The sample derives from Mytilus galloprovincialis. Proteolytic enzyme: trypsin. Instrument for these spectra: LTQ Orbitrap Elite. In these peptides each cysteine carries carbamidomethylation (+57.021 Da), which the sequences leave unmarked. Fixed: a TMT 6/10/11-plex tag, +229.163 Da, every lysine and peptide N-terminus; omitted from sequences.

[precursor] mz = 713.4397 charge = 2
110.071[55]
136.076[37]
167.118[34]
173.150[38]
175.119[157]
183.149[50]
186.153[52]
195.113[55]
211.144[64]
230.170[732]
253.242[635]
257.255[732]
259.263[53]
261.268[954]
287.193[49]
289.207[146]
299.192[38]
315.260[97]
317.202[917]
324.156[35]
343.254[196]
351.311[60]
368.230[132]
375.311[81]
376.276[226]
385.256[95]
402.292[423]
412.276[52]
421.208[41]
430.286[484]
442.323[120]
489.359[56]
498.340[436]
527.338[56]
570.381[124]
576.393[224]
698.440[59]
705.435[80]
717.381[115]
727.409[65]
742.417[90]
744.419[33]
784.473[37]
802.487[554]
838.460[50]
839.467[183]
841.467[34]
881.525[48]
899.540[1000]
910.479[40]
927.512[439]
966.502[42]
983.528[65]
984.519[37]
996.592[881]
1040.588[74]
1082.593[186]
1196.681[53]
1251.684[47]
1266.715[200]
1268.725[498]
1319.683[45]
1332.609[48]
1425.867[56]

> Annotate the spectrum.
mz,ion
167.118,internal PP-CO
183.149,internal IP-CO
195.113,internal PP
211.144,internal IP
230.170,intact tag
289.207,a1
317.202,b1
324.156,internal PPE
376.276,y1
402.292,a2
412.276,b2-H2O
421.208,internal PPPE
430.286,b2
489.359,y2
527.338,b3
576.393,y3
705.435,y4
784.473,y5-H2O
802.487,y5
881.525,y6-H2O
899.540,y6
996.592,y7
1425.867,prec

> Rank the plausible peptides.
SIPPPESLK
Est. probability: 0.99

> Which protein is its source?
E1 ubiquitin-activating enzyme (MGAL_10B049942, A0A8B6GA17), residues 823 to 831.

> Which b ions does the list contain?
b1, b2 and b3.